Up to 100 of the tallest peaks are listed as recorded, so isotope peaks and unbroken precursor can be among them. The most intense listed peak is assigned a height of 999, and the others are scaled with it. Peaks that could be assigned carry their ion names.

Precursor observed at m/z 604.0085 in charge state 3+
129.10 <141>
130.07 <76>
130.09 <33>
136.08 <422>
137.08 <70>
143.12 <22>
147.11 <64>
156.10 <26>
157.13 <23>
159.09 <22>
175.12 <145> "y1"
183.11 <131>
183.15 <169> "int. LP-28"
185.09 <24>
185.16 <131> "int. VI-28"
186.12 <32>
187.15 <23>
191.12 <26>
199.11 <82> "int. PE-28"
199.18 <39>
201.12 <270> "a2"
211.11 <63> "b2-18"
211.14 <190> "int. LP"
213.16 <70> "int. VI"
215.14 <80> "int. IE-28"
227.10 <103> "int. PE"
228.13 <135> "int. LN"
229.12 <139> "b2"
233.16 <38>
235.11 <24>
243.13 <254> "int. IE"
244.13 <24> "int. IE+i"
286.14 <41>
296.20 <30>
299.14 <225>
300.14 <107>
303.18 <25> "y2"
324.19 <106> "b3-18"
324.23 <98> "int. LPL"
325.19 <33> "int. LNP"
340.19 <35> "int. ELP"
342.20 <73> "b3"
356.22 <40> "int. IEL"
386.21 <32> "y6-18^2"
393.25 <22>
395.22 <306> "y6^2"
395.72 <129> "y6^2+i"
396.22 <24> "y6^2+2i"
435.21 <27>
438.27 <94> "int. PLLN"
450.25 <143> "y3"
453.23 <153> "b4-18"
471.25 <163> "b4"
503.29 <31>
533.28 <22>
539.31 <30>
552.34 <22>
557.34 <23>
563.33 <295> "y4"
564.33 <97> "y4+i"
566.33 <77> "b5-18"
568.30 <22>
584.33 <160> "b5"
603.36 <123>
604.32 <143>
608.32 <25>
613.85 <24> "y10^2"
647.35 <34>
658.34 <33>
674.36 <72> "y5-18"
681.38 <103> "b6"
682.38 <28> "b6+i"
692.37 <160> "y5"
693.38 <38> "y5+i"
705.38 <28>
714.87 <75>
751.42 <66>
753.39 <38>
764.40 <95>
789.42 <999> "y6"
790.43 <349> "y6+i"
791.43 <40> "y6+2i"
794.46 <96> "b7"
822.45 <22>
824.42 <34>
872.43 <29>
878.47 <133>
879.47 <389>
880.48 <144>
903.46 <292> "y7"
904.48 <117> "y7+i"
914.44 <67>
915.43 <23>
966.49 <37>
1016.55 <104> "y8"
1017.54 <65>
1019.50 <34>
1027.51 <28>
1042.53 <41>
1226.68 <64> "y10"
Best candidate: EVIELPLLNPELFQR [99%]
PTMs: none
Calculated mass: 1809.0036 Da
Explained intensity: 64%
Bonds covered: 13 of 14
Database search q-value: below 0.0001
Protein: AAA+ ATPase domain-containing protein (100117671, A0A7M7IML9)
Residues: 151-165

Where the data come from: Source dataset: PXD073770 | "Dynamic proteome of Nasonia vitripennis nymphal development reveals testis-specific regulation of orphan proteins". Material from Nasonia vitripennis was analysed. Digested with trypsin. The instrument was Q Exactive HF.